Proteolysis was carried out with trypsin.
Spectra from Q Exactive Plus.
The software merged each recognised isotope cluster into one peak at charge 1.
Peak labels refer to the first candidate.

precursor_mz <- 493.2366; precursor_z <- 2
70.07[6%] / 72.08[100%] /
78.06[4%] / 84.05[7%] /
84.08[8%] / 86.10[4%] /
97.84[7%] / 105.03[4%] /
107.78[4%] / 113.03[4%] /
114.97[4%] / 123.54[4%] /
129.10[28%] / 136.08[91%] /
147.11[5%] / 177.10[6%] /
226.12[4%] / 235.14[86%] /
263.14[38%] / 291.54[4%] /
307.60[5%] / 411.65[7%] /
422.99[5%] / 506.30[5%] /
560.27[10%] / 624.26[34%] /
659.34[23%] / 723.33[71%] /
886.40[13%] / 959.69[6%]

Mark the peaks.
| m/z | ion |
|---|---|
| 147.11 | y1 |
| 624.26 | y5 |
| 723.33 | y6 |
| 886.40 | y7 |
| 263.14 | b2 |
| 129.10 | y1-H2O |
| 560.27 | y5-CH4SO |
| 659.34 | y6-CH4SO |
| 235.14 | a2 |
| 72.08 | immonium V |
| 84.05 | immonium E-H2O |
| 84.08 | immonium K-NH3 |
| 136.08 | immonium Y |

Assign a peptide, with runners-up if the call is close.
VYVSM[+15.9949]ENK
Chance of being right: 99%
Could also be: none

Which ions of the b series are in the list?
b2.

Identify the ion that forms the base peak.
m/z 72.08, ion immonium V, the immonium ion of valine.